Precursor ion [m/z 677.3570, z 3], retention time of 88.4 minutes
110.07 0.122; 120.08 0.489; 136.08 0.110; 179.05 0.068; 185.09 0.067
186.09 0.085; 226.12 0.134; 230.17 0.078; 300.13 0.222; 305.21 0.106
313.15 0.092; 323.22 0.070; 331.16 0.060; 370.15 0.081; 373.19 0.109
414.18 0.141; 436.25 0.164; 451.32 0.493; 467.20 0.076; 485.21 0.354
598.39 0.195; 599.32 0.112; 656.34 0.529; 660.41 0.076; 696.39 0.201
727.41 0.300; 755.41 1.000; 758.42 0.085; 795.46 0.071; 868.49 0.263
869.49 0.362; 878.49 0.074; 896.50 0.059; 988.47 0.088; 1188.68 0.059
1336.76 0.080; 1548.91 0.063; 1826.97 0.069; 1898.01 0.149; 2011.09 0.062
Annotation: [(120.08, "immonium F"), (185.09, "b2-H2O"), (305.21, "cleaved tag"), (313.15, "b3-H2O"), (331.16, "b3"), (373.19, "int PQF"), (451.32, "y1"), (598.39, "y2"), (758.42, "y3"), (988.47, "y5")]
Candidates:
1) TTQIPQFLLDDC[+57.0215]FK[+304.2071] - strong
Error: -1.1 ppm
Protein: 3'-5' RNA helicase YTHDC2 (Ythdc2, A0A8I5ZKH1)
Position in protein: 227-240
Protein's organism: Rattus norvegicus
Neutral mass: 2029.049 Da
Residues whose order the peaks leave open: T1-Q3, I4-L9

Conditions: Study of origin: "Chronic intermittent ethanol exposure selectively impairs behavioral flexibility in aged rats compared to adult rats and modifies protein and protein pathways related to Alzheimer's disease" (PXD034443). The specimen is from Rattus norvegicus. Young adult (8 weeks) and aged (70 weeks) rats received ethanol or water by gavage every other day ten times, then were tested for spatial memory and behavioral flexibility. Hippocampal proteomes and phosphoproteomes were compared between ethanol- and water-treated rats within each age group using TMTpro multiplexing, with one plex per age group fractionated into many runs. Sample details: material: hippocampus; time: young adult (8 weeks old at start); tmt mix: ethanol gavage and water gavage rats; fraction: 23. Enzyme used for proteolysis: trypsin. The mass spectrometer was Q Exactive HF.